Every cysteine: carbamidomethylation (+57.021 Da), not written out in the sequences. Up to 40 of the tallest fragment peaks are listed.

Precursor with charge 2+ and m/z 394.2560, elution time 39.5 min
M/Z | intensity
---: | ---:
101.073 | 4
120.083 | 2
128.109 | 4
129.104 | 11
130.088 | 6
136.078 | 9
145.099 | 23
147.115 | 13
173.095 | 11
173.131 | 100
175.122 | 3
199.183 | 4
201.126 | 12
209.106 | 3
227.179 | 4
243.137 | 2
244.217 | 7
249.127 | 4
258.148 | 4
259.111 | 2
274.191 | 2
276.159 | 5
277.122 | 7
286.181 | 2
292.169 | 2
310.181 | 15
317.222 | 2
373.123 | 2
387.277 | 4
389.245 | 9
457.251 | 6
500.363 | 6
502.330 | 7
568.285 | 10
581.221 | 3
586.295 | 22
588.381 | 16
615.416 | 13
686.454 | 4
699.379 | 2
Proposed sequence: TALILEK
Probability correct: 99%
Chemical formula: C36H66N8O11
Mass error: +15.7 ppm
Bond coverage: 6 of 6
Observed mass: 786.497 Da
Stretches of unproven order: none
Annotated peaks:
129.104  y1-H2O
130.088  y1-NH3
145.099  a2
147.115  y1
173.095  b2
258.148  y2-H2O
276.159  y2
286.181  b3
389.245  y3
502.330  y4
615.416  y5
686.454  y6

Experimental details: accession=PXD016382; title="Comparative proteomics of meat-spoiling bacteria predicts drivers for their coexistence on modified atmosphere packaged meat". Digestion enzyme: trypsin. Measured on Q Exactive HF-X (HCD).